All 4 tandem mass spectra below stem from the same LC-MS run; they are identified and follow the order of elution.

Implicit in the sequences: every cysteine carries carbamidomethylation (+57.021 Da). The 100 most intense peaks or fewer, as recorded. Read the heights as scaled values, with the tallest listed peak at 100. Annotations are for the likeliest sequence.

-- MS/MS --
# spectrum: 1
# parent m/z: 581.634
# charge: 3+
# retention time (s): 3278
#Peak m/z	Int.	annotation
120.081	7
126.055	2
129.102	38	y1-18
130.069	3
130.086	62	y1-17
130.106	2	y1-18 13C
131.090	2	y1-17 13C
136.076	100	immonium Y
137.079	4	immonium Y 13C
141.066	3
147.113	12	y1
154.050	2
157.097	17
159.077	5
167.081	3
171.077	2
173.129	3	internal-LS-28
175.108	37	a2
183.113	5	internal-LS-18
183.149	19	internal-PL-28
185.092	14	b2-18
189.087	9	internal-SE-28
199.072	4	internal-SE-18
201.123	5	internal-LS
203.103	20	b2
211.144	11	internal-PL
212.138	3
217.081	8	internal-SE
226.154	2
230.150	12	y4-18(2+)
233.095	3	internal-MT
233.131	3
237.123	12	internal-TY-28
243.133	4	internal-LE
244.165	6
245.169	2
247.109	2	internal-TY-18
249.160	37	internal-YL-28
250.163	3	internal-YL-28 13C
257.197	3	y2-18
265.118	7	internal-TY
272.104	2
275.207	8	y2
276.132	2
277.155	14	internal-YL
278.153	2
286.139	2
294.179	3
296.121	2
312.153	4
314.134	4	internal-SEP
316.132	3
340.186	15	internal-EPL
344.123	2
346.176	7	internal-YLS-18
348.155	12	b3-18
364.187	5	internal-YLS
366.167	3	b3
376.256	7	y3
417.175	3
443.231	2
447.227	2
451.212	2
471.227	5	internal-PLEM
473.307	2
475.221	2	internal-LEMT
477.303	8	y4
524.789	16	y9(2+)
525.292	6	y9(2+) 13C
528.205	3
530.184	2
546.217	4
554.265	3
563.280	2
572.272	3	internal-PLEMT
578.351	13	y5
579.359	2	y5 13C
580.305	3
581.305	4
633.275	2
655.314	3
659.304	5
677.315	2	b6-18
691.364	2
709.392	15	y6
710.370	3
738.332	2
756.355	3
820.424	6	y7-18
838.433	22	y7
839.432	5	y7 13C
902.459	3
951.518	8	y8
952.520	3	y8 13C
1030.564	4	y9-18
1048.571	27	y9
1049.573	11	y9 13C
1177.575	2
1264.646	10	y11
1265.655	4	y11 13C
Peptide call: TTYLSEPLEMTTTKK
How sure: 99%
Matched intensity: 84%; Protein's organism: Treponema denticola; Measured neutral mass: 1741.880 Da; Residues whose order the peaks leave open: S5-E6

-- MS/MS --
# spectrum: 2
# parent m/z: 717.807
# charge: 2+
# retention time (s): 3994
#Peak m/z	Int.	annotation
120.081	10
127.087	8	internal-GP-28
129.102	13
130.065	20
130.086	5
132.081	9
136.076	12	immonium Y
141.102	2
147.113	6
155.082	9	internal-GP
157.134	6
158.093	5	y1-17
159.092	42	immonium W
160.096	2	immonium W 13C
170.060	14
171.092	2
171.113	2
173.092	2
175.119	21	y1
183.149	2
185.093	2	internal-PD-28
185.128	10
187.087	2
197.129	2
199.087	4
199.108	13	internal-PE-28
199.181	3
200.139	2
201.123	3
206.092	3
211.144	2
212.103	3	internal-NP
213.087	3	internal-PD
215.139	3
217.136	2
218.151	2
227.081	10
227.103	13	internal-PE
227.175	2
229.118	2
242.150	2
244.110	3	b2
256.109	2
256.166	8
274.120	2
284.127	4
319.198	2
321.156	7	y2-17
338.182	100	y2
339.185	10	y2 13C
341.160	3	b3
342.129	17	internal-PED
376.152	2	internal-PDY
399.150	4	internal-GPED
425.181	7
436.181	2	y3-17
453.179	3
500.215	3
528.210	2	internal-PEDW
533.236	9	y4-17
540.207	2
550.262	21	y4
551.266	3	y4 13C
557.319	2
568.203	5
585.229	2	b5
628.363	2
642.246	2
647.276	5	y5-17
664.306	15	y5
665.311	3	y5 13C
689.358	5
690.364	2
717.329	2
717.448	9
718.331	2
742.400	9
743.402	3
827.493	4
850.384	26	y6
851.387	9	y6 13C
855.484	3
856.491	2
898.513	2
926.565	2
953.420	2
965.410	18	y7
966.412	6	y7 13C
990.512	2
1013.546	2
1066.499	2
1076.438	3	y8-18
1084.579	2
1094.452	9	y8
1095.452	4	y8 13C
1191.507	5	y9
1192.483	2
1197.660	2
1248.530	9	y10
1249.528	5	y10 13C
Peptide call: WGPEDWNPDYR
How sure: 99%
Matched intensity: 64%; Protein's organism: Treponema denticola; Measured neutral mass: 1433.599 Da; Residues whose order the peaks leave open: P8-D9

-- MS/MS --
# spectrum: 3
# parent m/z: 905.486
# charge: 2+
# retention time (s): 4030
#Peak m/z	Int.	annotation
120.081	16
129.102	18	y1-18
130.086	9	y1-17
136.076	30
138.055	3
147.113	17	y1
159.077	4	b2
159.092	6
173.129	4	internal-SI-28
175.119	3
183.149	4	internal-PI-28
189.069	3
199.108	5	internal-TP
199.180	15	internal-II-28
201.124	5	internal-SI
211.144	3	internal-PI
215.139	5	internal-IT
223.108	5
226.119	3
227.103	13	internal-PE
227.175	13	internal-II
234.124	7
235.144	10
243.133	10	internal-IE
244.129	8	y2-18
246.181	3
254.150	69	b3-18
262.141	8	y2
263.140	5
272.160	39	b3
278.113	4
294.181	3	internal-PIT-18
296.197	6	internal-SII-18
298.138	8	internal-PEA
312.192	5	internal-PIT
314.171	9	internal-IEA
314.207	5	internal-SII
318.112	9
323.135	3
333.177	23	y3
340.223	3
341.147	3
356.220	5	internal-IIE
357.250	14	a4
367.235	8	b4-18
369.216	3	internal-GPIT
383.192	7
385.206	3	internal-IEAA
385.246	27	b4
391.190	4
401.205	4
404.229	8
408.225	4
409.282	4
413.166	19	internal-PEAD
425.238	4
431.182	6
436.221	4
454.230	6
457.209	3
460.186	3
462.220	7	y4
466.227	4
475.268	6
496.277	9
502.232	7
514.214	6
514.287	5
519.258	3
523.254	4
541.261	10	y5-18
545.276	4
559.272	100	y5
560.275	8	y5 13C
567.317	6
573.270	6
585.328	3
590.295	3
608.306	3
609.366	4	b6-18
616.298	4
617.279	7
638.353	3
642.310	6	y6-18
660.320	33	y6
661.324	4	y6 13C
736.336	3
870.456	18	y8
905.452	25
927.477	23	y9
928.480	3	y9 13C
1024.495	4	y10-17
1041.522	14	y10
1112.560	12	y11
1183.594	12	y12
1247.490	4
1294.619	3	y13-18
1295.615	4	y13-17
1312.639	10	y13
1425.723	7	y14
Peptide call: ASIIIEAANGPITPEADK
How sure: 99%
Matched intensity: 70%; Protein's organism: Treponema denticola; Measured neutral mass: 1808.957 Da; Residues whose order the peaks leave open: A1-S2, P11-I12

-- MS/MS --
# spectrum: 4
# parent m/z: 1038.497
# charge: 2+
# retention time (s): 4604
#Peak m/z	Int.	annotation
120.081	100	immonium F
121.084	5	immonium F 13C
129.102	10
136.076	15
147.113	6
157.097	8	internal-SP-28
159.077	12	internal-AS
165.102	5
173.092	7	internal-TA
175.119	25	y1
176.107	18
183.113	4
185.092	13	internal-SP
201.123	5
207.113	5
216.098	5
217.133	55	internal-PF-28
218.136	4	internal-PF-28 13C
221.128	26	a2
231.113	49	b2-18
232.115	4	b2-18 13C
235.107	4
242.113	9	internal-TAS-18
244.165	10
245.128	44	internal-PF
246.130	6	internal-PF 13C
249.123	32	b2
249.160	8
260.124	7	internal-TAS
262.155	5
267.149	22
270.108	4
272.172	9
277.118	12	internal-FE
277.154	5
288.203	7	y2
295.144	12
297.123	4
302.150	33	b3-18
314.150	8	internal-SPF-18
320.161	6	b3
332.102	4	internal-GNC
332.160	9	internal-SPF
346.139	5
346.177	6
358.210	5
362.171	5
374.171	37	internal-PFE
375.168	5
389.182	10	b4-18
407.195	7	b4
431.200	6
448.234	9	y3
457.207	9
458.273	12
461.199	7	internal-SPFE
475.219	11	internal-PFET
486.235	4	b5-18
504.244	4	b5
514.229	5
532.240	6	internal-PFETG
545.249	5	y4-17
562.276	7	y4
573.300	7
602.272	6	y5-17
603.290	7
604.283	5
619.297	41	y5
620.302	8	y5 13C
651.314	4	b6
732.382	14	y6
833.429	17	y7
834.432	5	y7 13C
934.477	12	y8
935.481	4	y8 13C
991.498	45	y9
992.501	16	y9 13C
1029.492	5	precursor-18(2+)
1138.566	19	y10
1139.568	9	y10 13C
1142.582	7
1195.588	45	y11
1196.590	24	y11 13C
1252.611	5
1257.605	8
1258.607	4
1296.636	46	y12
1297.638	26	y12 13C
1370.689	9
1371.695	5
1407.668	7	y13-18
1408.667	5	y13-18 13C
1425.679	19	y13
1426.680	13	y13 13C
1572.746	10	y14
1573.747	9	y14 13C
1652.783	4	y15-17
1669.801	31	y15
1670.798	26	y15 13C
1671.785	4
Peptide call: FTASPFETGFGTTIGNCLR
How sure: 99%
Matched intensity: 79%; Protein's organism: Treponema denticola; Measured neutral mass: 2074.979 Da; Residues whose order the peaks leave open: F1-T2

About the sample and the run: Sampled organism(s): Treponema denticola ATCC 35405. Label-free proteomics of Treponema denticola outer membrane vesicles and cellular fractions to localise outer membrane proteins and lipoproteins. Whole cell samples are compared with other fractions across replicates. Experimental condition: strain: ATCC 35405. Proteolysis was carried out with trypsin. Tandem mass spectra were obtained on Q Exactive.